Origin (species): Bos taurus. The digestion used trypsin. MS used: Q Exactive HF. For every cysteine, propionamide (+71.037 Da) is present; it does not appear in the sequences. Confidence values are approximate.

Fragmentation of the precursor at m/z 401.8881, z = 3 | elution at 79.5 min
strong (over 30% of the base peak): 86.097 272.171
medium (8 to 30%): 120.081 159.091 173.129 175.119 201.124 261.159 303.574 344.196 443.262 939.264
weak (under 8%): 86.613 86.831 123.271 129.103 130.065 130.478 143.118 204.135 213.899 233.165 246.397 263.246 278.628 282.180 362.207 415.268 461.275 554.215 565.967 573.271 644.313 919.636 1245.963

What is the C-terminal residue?
Arginine (R).

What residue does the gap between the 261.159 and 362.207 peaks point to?
Gap: 101.048 | Match: threonine (T) | Residue mass: 101.048

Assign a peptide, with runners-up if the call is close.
{"LFTVVAWDPR": "99%"}

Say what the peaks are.
272.17 y2+
86.10 Imm-L/I
159.09 Imm-W
120.08 Imm-F
175.12 y1+
344.20 b3-H2O+
443.26 b4-H2O+
261.16 b2+
201.12 internal TV
173.13 internal TV-CO
362.21 b3+
233.17 a2+
278.63 y4-NH3++
644.31 y5+
461.28 b4+
573.27 y4+

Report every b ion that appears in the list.
b2, b3 and b4.

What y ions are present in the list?
y1, y2, y4 and y5.

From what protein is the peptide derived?
Biphenyl hydrolase like (BPHL, F1MFG7), residues 100 to 109.